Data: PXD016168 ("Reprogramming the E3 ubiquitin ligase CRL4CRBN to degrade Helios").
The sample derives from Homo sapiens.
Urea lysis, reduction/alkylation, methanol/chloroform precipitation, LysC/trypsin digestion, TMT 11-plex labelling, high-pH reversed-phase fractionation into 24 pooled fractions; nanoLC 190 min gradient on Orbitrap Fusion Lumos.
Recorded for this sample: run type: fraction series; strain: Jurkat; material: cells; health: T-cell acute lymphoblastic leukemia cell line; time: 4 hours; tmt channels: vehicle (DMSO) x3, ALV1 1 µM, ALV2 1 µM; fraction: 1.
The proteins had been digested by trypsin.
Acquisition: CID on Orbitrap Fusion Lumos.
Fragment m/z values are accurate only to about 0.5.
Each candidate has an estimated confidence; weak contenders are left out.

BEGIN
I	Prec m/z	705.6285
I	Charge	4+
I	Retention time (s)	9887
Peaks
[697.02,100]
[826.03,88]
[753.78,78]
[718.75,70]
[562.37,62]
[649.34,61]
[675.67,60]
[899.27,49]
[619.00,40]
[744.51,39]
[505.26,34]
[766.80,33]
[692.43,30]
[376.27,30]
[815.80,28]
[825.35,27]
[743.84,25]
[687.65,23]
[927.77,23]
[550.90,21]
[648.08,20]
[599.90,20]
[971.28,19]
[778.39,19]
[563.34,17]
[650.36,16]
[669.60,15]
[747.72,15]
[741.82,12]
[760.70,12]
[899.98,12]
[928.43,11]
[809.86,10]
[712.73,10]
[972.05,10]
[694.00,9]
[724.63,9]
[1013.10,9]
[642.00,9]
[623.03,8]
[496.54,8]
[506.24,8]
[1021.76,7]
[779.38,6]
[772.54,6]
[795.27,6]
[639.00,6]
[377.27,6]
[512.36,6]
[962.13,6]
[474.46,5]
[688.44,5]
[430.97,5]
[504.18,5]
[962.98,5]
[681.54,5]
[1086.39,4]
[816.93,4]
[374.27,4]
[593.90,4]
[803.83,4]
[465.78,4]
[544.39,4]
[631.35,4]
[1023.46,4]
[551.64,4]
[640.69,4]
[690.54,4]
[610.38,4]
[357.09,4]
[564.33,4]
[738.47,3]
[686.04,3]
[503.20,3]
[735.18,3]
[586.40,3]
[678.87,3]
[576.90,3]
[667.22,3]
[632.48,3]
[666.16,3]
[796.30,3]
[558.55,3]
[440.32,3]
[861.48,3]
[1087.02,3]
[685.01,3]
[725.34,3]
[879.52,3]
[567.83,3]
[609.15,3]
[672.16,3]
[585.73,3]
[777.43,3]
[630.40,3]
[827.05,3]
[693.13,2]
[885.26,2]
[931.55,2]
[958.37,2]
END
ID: [TMT6plex]-GPLLHISPAEELYFGSTESGEK[TMT6plex] [99%]
PTMs: a TMT 6/10/11-plex tag on the N-terminus and a TMT 6/10/11-plex tag on K22
Precursor error: +1.9 ppm
Bond coverage: 13 of 21
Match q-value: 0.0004
Protein: Motile sperm domain-containing protein 2 (MOSPD2, Q8NHP6)
Residues the ladder does not order: G1-L4, H5-E10
Identified fragments:
  376.27 y_1
  377.27 y_1 isotope
  505.26 y_2
  506.24 y_2 isotope
  562.37 y_3
  563.34 y_3 isotope
  610.38 b_4
  623.03 b_10++
  631.35 y_4-H2O
  649.34 y_4
  650.36 y_4 isotope
  687.65 b_11++
  743.84 b_12++
  778.39 y_5
  825.35 b_13++
  861.48 y_6-H2O
  899.27 b_14++
  927.77 b_15++
  971.28 b_16++
  1023.46 y_8